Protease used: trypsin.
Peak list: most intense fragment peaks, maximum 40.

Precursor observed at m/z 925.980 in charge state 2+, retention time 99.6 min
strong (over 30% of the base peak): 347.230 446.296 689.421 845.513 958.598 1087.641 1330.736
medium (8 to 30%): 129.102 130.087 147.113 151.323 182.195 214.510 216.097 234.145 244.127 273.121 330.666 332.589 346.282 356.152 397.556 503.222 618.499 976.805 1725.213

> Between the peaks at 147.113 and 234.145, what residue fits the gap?
Subtraction gives 87.032, which matches the residue mass of serine (S) (87.032).

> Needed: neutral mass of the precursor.
(m/z − 1.00728) × 2 = 1849.945 Da.

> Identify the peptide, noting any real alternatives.
SANTFNEEIGVSGVVLSK (prob. 0.99)

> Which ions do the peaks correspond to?
845.51	y9
689.42	y7
446.30	y4
347.23	y3
958.60	y10
1087.64	y11
1330.74	y13
234.15	y2
503.22	b5-H2O
147.11	y1
216.10	internal NT
129.10	y1-H2O
356.15	b4-H2O
273.12	b3
130.09	y1-NH3

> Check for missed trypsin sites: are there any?
Missed sites: 0.

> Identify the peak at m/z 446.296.
The peak at m/z 446.296 is assigned to y4, which represents the last 4 residues (VLSK), charge 1+.

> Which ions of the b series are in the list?
b3.

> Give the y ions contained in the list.
y1, y2, y3, y4, y7, y9, y10, y11 and y13.